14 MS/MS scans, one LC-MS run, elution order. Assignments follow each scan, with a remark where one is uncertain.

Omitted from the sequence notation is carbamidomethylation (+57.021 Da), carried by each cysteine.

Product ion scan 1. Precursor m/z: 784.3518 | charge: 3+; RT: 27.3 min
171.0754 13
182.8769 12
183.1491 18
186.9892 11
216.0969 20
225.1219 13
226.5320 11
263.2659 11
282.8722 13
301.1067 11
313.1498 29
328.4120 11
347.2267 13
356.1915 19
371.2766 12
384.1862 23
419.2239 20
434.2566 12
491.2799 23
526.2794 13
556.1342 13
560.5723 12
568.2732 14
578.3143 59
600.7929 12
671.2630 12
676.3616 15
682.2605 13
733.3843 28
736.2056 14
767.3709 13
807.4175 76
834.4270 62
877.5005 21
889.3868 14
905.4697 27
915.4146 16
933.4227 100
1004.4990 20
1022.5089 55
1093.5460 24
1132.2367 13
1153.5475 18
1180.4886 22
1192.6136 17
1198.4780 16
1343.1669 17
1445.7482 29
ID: unidentified
A peptide near this m/z would explain some peaks: ASSGSAM(+15.99)ATKPGVVSTATGGATGSGVK/3 at m/z 785.06, with y8 676.3616, y9 733.3843, y10 834.4270, y11 905.4697, y13 1093.5460, y14 1192.6136

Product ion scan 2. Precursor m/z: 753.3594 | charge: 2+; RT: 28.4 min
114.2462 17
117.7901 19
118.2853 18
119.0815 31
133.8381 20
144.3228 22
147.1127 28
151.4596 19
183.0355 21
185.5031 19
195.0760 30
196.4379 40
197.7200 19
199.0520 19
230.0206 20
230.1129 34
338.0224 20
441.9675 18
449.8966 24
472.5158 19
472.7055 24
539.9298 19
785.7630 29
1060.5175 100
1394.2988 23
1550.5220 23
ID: no confident match

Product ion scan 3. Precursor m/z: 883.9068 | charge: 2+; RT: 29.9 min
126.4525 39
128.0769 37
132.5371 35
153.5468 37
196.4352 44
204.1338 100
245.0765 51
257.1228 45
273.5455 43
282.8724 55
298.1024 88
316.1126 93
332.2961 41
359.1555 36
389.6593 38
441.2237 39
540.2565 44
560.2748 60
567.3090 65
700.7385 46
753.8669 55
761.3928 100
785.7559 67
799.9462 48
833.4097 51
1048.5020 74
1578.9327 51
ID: unassigned

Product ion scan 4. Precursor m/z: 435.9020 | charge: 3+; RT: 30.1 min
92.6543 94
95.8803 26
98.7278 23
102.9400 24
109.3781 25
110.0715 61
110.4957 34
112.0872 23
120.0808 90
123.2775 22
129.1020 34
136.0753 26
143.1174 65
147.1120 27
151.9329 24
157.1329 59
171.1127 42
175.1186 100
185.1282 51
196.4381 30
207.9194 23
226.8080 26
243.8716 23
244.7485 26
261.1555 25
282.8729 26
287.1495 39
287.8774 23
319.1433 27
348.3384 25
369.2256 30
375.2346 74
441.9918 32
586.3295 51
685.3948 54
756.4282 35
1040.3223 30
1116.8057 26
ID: unidentified

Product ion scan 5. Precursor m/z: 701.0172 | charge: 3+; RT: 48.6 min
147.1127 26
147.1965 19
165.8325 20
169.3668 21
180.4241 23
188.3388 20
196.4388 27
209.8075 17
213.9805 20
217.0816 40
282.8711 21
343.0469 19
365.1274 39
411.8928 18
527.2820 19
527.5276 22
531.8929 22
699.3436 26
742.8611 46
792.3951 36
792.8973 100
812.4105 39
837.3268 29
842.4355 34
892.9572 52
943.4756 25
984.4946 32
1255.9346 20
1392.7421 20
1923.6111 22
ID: not identified

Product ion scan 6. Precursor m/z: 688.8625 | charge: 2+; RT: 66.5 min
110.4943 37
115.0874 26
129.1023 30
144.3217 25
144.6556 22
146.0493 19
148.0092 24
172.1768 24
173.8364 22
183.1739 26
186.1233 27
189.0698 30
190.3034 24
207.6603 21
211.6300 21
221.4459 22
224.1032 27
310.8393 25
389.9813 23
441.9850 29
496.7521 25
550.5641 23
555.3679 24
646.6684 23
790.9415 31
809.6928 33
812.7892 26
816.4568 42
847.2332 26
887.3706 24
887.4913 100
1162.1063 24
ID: MGTTVATNALLER (leaning)
Annotated peaks: [(189.0698, "b2"), (816.4568, "y7"), (887.4913, "y8")]

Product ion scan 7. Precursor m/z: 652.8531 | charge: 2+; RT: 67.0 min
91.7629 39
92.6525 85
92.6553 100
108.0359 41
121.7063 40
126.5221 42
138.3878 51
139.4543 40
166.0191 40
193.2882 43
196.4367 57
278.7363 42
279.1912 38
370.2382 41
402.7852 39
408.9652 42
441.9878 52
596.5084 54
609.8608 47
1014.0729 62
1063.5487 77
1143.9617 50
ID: LQKLM(+15.99)QERDK (doubtful)
Annotated peaks: [(370.2382, "b3"), (1063.5487, "y8")]

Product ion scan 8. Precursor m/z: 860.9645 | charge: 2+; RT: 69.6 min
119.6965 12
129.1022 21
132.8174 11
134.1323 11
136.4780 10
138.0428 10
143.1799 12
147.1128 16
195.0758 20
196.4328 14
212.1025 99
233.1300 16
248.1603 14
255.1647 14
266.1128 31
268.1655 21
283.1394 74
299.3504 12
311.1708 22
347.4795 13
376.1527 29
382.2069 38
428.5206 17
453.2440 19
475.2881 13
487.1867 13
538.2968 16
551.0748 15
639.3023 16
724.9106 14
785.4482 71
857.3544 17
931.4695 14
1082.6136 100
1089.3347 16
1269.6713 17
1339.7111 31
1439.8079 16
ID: unassigned

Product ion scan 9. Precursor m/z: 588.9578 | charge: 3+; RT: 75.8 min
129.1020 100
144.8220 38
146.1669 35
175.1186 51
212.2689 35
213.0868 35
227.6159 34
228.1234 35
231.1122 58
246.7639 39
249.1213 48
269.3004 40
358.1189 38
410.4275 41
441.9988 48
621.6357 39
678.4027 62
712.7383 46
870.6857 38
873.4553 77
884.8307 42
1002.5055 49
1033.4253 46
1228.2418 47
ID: no peptide assigned

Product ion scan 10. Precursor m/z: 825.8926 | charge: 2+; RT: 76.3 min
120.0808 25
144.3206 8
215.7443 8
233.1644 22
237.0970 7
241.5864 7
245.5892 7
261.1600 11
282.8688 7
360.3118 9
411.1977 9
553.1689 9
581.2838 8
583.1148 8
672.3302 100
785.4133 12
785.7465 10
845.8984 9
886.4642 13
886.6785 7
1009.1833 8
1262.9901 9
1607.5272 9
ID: no confident match

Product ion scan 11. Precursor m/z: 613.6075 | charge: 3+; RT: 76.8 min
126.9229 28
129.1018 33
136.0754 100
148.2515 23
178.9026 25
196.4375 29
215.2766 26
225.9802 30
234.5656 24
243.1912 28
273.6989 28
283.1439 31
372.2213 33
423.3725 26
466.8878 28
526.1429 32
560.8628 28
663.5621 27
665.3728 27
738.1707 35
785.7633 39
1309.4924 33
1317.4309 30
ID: no confident match

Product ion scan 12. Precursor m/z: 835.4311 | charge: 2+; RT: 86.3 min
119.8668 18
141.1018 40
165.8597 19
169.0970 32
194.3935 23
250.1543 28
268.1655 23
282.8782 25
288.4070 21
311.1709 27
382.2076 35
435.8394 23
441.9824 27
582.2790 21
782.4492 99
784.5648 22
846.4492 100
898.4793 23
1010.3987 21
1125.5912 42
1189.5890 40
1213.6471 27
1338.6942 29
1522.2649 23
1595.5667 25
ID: not identified

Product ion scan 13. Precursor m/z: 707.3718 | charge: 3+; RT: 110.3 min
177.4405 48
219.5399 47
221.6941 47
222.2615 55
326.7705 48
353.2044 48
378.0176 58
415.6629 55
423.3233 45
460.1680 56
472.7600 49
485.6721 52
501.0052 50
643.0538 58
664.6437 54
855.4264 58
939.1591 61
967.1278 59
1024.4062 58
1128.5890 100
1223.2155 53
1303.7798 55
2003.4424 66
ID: no confident match

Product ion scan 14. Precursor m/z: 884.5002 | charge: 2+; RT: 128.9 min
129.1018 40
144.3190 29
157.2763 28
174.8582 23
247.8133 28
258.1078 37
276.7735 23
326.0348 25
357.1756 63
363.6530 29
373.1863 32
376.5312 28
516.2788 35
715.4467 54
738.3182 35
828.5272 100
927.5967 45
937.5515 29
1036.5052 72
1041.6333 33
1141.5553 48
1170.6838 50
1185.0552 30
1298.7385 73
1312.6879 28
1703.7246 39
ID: unassigned

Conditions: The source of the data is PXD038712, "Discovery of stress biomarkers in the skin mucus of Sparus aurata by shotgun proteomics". Species: Sparus aurata. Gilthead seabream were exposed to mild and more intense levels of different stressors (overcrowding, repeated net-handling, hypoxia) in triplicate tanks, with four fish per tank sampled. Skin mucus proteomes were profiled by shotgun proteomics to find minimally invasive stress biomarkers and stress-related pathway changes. Experimental condition: material: skin mucus; treatment: hypoxia. The enzyme used for digestion was trypsin. The peptides were measured on Q Exactive.